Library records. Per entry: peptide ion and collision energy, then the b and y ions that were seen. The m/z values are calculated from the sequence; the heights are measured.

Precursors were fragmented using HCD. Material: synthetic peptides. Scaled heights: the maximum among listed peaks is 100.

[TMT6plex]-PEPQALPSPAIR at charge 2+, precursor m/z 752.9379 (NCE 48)
175.119 100 y1
288.203 10 y2
327.223 6 b1
359.240 2 y3
456.266 97 b2
525.309 3 y10^2
543.325 3 y5
553.318 11 b3
640.378 24 y6
681.377 46 b4
752.414 38 b5
824.499 5 y8
865.498 11 b6
952.557 1 y9
1049.610 23 y10

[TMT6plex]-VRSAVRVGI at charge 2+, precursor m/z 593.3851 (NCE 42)
189.123 43 y2
288.192 5 y3
322.208 10 b4^2
329.239 33 b1
351.219 10 y7^2
371.742 10 b5^2
444.293 5 y4
449.793 100 b6^2
485.340 24 b2
499.327 5 b7^2
527.838 38 b8^2
543.361 5 y5
572.372 71 b3
614.398 19 y6
643.409 10 b4
701.430 43 y7
742.477 24 b5
857.532 10 y8

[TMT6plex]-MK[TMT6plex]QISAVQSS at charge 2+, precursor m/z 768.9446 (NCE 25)
321.140 9 y3
361.211 2 b1
523.825 6 b5^2
559.344 22 b6^2
608.878 55 b7^2
672.907 100 b8^2
716.423 57 b9^2
718.469 2 b2
846.527 3 b3
959.611 5 b4
1046.643 3 b5
1117.680 5 b6
1216.749 11 b7

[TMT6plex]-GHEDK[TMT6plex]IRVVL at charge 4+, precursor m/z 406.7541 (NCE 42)
132.102 18 y1
212.629 49 b2^2
231.170 17 y2
277.150 17 b3^2
287.192 100 b1
334.664 74 b4^2
342.531 42 b5^3
424.251 96 b2
432.259 34 b7^3
446.608 2 y9^3
465.282 4 b8^3
478.845 15 y6^2
486.340 13 y4
513.293 33 b5^2
536.358 18 y7^2
553.293 8 b3
569.835 15 b6^2
599.424 9 y5
600.879 20 y8^2
668.320 22 b4
697.419 3 b8^2

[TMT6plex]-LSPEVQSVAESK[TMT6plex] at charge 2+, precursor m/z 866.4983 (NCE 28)
343.254 76 b1
376.276 20 y1
430.286 100 b2
463.308 51 y2
592.350 18 y3
651.859 6 y10^2
656.382 26 b4
663.387 36 y4
695.375 7 y11^2
755.450 20 b5
762.456 11 y5
849.488 27 y6
883.509 17 b6
970.541 7 b7
977.547 16 y7
1069.609 11 b8
1076.615 15 y8
1140.646 7 b9
1205.657 3 y9
1269.689 12 b10
1302.710 39 y10
1356.721 3 b11
1389.742 24 y11

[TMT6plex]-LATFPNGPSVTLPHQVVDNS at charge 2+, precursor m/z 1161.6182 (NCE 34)
220.093 2 y2
335.120 1 y3
343.254 34 b1
414.291 36 b2
434.188 2 y4
515.339 58 b3
661.315 6 y6
662.407 100 b4
759.460 2 b5
782.392 1 y15^2
798.374 11 y7
831.464 28 b14^2
873.503 23 b6
930.525 20 b7
945.028 35 b16^2
994.562 16 b17^2
1008.511 5 y9
1052.075 17 b18^2
1109.097 7 b19^2
1114.609 8 b9
1213.678 14 b10
1314.725 26 b11
1392.712 2 y13
1427.810 40 b12
1449.733 3 y14
1660.829 7 y16

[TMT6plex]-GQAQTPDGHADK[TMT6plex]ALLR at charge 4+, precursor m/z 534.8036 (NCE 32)
175.119 6 y1
287.192 2 b1
384.907 5 y8^3
403.914 10 y9^3
415.250 19 b2
415.295 5 y5^2
442.256 2 y10^3
472.808 6 y6^2
474.607 39 y11^3
486.287 30 b3
508.327 15 y7^2
561.281 1 b9^2
576.856 7 y8^2
579.309 1 b13^3
605.367 34 y9^2
614.346 35 b4
617.004 1 b14^3
617.341 1 y15^3
662.880 18 y10^2
711.407 100 y11^2
715.394 18 b5
761.931 15 y12^2
829.582 2 y5
927.473 3 b7
984.495 2 b8

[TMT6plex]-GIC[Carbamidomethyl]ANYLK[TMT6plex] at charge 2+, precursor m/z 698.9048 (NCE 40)
287.192 100 b1
376.276 94 y1
400.276 52 b2
489.360 37 y2
560.306 46 b3
631.344 25 b4
652.423 20 y3
745.386 60 b5
766.466 14 y4
837.503 10 y5
908.450 26 b6
997.534 11 y6
1021.534 10 b7
1110.618 2 y7

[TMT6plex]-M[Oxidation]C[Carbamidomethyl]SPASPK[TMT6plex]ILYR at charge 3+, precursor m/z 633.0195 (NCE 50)
175.119 100 y1
338.182 18 y2
377.206 12 b1
451.266 17 y3
509.834 13 y6^2
537.236 5 b2
553.350 7 y7^2
564.350 13 y4
588.869 3 y8^2
624.268 9 b3
637.395 15 y9^2
680.911 8 y10^2
921.608 3 y5
1018.661 16 y6
1105.693 8 y7
1176.730 7 y8
1273.783 16 y9
1360.815 2 y10
1446.785 3 b9